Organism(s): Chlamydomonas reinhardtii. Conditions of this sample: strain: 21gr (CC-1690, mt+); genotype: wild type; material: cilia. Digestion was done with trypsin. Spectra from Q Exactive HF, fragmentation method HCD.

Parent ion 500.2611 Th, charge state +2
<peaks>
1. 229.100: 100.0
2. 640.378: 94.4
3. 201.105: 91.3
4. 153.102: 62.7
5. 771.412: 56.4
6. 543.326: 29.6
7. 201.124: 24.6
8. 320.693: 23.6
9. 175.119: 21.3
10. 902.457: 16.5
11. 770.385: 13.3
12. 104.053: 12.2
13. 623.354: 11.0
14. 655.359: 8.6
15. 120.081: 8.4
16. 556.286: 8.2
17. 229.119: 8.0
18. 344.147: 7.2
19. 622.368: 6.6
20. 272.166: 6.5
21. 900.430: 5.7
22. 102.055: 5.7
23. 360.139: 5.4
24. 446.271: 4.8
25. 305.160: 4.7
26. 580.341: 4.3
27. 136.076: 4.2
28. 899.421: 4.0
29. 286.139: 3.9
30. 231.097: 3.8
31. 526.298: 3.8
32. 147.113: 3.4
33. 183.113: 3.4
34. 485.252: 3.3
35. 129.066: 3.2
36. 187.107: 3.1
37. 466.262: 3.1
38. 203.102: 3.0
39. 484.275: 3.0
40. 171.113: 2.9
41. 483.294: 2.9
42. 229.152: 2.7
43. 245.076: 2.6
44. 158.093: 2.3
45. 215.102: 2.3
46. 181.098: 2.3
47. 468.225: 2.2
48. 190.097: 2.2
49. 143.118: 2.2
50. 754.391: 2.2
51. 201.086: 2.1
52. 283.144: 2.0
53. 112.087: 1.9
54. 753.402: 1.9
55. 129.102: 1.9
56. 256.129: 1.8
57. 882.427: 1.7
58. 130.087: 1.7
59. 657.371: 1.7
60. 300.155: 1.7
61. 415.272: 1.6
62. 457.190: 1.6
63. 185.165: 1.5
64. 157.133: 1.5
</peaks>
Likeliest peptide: PMMPPGTIR
Posterior probability: 0.99
Other contenders: none close
Modifications: none | Elemental formula: C43H74N12O11S2 | Calculated mass: 998.5041 Da | Intensity explained: 67% | Bonds covered: 6 of 8 | Protein match: Uncharacterized protein (CHLRE_03g200700v5, A0A2K3DZF0) | Location: 92-100 | Protein's organism: Chlamydomonas reinhardtii | Measured neutral mass: 998.508 Da | Order not shown by the fragments: G6-I8
Fragment annotation: [(175.12, "y1"), (446.27, "y4"), (543.33, "y5"), (272.17, "y5++"), (640.38, "y6"), (320.69, "y6++"), (771.41, "y7"), (902.46, "y8"), (229.10, "b2"), (360.14, "b3"), (457.19, "b4"), (158.09, "y1-NH3"), (526.30, "y5-NH3"), (622.37, "y6-H2O"), (623.35, "y6-NH3"), (753.40, "y7-H2O"), (754.39, "y7-NH3"), (201.11, "a2"), (256.13, "internal PGT"), (104.05, "immonium M"), (112.09, "immonium R-NH3")]